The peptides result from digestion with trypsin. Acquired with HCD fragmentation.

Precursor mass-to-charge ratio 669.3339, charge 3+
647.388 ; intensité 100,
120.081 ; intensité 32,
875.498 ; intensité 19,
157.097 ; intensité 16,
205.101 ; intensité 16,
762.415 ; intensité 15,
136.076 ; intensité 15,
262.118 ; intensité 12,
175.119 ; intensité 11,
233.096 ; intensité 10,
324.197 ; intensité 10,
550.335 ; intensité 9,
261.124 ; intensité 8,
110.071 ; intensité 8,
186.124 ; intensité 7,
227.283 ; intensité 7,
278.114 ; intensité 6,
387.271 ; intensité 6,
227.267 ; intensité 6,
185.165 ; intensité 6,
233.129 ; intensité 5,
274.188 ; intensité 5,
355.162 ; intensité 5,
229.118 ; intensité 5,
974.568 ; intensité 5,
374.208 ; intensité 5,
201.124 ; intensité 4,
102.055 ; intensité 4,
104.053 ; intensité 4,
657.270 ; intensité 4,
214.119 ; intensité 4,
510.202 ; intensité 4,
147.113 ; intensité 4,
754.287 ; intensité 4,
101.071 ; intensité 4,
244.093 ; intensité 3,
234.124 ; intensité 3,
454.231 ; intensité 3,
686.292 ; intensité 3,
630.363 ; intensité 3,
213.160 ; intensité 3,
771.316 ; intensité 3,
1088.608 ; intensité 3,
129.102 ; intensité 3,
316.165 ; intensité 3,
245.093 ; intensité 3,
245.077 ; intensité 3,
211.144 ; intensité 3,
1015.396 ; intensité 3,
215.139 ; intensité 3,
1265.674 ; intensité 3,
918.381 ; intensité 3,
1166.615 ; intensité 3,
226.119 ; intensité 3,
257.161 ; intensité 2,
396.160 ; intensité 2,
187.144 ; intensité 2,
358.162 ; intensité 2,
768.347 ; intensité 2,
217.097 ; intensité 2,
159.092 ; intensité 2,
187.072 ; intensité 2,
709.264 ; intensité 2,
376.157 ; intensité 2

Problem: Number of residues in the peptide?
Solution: Length: 16 residues.

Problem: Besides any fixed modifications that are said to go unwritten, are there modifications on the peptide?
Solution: No, nothing to report.

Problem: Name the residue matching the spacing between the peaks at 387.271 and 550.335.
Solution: Peak-to-peak difference 163.064; matches tyrosine (Y), residue mass 163.063.

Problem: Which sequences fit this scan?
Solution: TMYNFNFNVLDPYIVR (prob. 99%)

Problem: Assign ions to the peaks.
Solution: y5+ (647.388); immonium F (120.081); y7+ (875.498); a2+ (205.101); y6+ (762.415); immonium Y (136.076); internal NF (262.118); y1+ (175.119); b2+ (233.096); y5++ (324.197); y4+ (550.335); internal PY (261.124); internal NV-CO (186.124); internal YN (278.114); y3+ (387.271); internal VL-CO (185.165); internal PY-CO (233.129); y2+ (274.188); internal LD (229.118); y8+ (974.568); internal PYI (374.208); internal LD-CO (201.124); immonium M (104.053); b5+ (657.270); internal NV (214.119); b4+ (510.202); b6-NH3+ (754.287); internal NF-CO (234.124); y5-NH3+ (630.363); internal VL (213.160); b6+ (771.316); y9+ (1088.608); b8-NH3+ (1015.396); b7+ (918.381); y2-NH3+ (257.161); b3+ (396.160)